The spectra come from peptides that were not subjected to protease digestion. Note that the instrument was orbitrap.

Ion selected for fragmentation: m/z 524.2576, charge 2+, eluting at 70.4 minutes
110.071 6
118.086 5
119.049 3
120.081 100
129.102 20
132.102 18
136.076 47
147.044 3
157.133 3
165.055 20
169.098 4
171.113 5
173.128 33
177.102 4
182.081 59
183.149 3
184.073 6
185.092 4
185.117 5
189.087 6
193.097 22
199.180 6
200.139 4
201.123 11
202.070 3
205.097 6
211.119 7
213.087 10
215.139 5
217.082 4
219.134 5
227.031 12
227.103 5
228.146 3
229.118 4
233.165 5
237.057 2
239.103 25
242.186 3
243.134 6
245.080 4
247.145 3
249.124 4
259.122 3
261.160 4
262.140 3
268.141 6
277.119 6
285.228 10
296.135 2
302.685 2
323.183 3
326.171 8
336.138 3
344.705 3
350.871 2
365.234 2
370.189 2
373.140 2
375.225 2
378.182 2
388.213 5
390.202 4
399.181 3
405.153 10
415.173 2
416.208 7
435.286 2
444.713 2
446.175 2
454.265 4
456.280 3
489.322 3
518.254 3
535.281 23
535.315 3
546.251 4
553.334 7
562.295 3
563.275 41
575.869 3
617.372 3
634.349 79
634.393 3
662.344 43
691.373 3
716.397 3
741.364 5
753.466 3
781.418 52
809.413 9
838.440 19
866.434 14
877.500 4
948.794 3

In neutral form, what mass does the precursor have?
1046.501 Da, i.e. (m/z − 1.00728) × 2.

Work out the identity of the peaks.
F immonium 120.08; Y immonium 136.08; y1 182.08; b2-NH3 211.12; b2 228.15; y2 239.10; b3-NH3 268.14; GMF internal 336.14; MFV internal 378.18; a4 388.21; b4-NH3 399.18; b4 416.21; a5 535.28; b5-NH3 546.25; b5 563.28; a6 634.35; b6 662.34; a7 781.42; b7 809.41; a8 838.44; b8 866.43

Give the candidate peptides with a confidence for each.
ARGMFVFGY
Posterior probability: 0.99

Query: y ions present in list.
y1 and y2.